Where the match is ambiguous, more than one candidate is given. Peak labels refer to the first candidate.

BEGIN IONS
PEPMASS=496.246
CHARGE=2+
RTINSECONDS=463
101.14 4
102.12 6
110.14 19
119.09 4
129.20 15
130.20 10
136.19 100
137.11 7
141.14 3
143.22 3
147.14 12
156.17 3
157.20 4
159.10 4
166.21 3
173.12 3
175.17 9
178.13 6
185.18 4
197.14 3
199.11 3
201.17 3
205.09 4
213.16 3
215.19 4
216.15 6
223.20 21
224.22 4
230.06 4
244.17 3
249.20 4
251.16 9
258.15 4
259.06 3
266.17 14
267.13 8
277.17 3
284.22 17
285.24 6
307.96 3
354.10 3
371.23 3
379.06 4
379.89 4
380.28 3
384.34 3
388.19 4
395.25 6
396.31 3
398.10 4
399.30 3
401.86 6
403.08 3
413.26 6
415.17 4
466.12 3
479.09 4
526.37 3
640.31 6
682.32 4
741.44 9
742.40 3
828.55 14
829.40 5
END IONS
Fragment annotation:
- 147.14: y1+ +K
- 284.22: y2+ +H
- 413.26: y3+ +E
- 526.37: y4+ +I
- 640.31: y5+ +N
- 741.44: y6+ +T
- 828.55: y7+ +S
- 251.16: b2+ +YS
- 129.20: y1-H2O+
- 266.17: y2-H2O+
- 395.25: y3-H2O+
- 223.20: a2+
- 110.14: imm(H)
- 742.40: y6+ M+1
- 829.40: y7+ M+1
Interpretation: YSTNIEHK
Estimated probability: 99%
Modifications: none
Chemical formula: C43H66N12O15
Share of listed intensity explained: 35%
Bonds covered: 7 of 7
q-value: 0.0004
Order taken from the database: none

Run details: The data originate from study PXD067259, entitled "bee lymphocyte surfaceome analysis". The sample was sourced from Apis mellifera. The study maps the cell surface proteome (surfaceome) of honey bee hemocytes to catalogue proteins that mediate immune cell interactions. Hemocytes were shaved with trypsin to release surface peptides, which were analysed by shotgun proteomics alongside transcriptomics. Digestion of the proteins employed trypsin. Measured on Orbitrap Exploris 240 (HCD). Low-resolution MS/MS; allow 0.5 m/z on fragment masses.